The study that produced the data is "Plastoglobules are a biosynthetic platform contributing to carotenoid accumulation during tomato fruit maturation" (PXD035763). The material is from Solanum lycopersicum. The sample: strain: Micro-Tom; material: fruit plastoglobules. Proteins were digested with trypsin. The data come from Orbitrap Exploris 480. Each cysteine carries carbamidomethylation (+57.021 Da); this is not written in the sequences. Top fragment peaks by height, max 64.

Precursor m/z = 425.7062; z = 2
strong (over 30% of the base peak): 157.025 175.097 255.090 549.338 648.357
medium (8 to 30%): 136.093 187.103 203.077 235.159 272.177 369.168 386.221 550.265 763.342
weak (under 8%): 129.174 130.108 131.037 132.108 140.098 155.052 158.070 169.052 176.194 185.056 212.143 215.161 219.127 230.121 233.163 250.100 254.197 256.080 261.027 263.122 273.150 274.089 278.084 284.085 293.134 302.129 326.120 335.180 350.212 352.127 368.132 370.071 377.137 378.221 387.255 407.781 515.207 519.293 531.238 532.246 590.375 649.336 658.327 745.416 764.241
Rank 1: SDVYNPR
Confidence: high, 99%
Not ruled out: none found
Modifications: none
Formula: C36H55N11O13
Calculated monoisotopic mass: 849.3981 Da
Intensity explained: 23%
Bond coverage: 4 of 6
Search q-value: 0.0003
Protein match: Uncharacterized protein (A0A3Q7FEY7)
Position in protein: 1251-1257
Species: Solanum lycopersicum
Neutral mass: 849.398 Da
Explained peaks:
* 648.36 = y5
* 272.18 = y2
* 386.22 = y3
* 302.13 = b3
* 185.06 = b2-H2O
* 532.25 = y4-NH3